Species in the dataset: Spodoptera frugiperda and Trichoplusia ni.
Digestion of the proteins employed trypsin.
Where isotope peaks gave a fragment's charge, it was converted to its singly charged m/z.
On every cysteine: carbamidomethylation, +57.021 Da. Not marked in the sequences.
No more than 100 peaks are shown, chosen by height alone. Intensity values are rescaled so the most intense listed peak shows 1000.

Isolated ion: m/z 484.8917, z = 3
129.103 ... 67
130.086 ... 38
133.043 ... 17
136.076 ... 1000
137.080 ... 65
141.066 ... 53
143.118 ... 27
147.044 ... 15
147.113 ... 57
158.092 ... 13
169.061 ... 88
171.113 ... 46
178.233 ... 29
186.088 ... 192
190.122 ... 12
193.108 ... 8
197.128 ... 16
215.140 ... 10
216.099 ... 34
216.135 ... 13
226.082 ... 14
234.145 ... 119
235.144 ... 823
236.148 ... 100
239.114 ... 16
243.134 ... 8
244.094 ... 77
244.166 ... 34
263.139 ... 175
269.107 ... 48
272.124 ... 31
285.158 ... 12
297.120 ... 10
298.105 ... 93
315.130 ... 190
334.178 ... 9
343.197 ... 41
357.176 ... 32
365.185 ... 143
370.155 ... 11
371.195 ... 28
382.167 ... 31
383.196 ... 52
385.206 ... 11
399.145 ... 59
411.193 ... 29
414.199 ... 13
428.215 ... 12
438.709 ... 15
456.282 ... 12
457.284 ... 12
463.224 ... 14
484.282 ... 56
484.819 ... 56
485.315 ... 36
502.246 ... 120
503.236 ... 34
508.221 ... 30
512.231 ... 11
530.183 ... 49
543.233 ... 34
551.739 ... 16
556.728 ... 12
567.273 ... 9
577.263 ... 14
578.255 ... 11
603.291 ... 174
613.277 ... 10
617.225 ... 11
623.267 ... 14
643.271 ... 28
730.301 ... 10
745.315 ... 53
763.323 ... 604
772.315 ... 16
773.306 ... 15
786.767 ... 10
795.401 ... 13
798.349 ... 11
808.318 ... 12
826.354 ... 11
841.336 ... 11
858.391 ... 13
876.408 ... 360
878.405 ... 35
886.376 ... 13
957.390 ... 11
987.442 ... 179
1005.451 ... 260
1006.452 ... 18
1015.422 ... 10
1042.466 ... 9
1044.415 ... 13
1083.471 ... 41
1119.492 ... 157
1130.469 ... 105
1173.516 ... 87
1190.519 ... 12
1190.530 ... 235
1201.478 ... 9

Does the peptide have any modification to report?
Nope.

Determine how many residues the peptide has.
Residues: 12.

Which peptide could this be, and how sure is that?
1) YVANELCTHMSK 99%

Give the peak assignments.
147.113 [y1], 234.145 [y2], 365.185 [y3], 502.246 [y4], 603.291 [y5], 763.323 [y6], 382.167 [y6^2+], 876.408 [y7], 438.709 [y7^2+], 1005.451 [y8], 1119.492 [y9], 1190.530 [y10], 263.139 [b2], 334.178 [b3], 577.263 [b5], 129.103 [y1-H2O], 130.086 [y1-NH3], 216.135 [y2-H2O], 745.315 [y6-H2O], 858.391 [y7-H2O], 987.442 [y8-H2O], 551.739 [y9-NH3^2+], 1173.516 [y10-NH3], 235.144 [a2], 143.118 [int. VA-CO], 158.092 [int. AN-CO], 171.113 [int. VA], 186.088 [int. AN], 215.140 [int. EL-CO], 216.099 [int. NE-CO], 226.082 [int. NE-H2O], 239.114 [int. TH], 243.134 [int. EL], 244.094 [int. NE], 269.107 [int. HM], 285.158 [int. VAN], 297.120 [int. ANE-H2O], 315.130 [int. ANE], 357.176 [int. NEL], 370.155 [int. THM], 399.145 [int. CTH], 414.199 [int. VANE], 428.215 [int. ANEL], 512.231 [int. LCTH], 530.183 [int. CTHM], 133.043 [imm. C(cam)], 136.076 [imm. Y], 137.080 [imm. Y iso1], 236.148 [a2 iso1], 1006.452 [y8 iso1]

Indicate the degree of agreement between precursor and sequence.
The calculated m/z equals 484.8919; accordingly, the error equals -0.3 ppm.

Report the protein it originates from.
Proteasome assembly chaperone 2 (LOC113499418, A0A7E5W500, Trichoplusia ni), residues 139 to 150.

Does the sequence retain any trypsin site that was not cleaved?
Missed cleavages: none.

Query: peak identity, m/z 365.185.
The ion at m/z 365.185 is y3, corresponding to the last 3 residues (MSK), charge 1+.